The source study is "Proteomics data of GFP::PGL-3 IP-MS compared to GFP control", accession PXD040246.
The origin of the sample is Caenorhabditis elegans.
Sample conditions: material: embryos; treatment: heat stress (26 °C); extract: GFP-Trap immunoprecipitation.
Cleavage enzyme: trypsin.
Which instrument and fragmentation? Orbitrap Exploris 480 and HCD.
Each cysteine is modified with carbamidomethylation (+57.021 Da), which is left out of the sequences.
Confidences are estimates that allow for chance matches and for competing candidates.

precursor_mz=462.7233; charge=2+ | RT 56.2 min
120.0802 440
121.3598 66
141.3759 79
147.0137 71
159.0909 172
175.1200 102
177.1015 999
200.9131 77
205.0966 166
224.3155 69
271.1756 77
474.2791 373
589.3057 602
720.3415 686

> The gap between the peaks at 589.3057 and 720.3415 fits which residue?
Difference 131.0358, in line with methionine (M) (residue mass 131.0405).

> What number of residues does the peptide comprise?
7 amino acid residues.

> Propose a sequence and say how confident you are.
* GFMDWLR (99%)

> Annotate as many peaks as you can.
immonium F at 120.0802 | immonium W at 159.0909 | y1 at 175.1200 | a2 at 177.1015 | b2 at 205.0966 | y2-NH3 at 271.1756 | y3 at 474.2791 | y4 at 589.3057 | y5 at 720.3415